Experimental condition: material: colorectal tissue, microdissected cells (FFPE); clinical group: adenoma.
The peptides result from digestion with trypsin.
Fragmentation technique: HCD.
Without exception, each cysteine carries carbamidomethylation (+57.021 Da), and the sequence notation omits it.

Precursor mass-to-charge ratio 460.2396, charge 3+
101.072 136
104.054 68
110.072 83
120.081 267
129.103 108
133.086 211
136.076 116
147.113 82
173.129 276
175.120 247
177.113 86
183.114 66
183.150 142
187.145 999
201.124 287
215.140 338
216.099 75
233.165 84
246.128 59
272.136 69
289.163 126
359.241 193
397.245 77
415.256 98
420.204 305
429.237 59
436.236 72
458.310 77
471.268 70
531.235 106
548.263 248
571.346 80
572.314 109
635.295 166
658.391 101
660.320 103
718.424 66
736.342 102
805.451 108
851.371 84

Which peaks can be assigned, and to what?
187.145 = a2 | 215.140 = b2 | 420.204 = y3 | 201.124 = internal IS | 173.129 = internal IS-CO | 548.263 = y4 | 175.120 = y1 | 635.295 = y5 | 101.072 = imm. Q | 289.163 = y2 | 531.235 = y4-NH3 | 736.342 = y6 | 415.256 = b4 | 851.371 = y7 | 397.245 = b4-H2O | 216.099 = internal SQ | 272.136 = y2-NH3 | 104.054 = imm. M | 183.114 = internal IS-H2O | 429.237 = internal ISLD

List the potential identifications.
TIISLDTSQMNR
Confidence: 0.99
Alternative assignments: nothing close

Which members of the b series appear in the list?
b2 and b4.

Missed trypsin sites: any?
Count: 0.

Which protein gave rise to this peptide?
Alkyldihydroxyacetonephosphate synthase, peroxisomal (AGPS, O00116), residues 254 to 265.

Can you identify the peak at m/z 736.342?
The peak at m/z 736.342 is assigned to y6, which represents the last 6 residues (TSQMNR), charge 1+.